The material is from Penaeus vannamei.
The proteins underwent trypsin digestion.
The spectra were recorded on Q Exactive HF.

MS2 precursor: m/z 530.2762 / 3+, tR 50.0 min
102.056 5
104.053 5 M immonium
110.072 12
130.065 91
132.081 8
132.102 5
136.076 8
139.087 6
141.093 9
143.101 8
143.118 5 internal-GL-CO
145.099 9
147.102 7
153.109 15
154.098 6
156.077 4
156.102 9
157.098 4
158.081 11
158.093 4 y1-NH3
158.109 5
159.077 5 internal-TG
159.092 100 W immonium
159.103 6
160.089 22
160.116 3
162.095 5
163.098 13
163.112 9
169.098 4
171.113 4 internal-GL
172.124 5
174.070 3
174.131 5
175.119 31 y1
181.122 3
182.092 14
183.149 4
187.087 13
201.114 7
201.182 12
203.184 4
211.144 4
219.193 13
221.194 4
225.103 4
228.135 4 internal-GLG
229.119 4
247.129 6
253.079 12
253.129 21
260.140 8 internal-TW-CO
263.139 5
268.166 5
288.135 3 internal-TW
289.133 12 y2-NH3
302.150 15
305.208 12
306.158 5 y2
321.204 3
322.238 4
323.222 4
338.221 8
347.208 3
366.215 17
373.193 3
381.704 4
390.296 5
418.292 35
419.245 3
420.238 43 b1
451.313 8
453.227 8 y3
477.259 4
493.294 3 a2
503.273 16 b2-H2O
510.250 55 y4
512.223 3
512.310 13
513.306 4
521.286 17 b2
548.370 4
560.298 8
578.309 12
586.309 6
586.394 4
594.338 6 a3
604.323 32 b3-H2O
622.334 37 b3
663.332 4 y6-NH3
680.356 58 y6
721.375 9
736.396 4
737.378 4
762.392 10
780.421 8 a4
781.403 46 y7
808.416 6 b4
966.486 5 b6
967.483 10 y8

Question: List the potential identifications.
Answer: [+304.2054]-DTTWTGLGFMR (99%)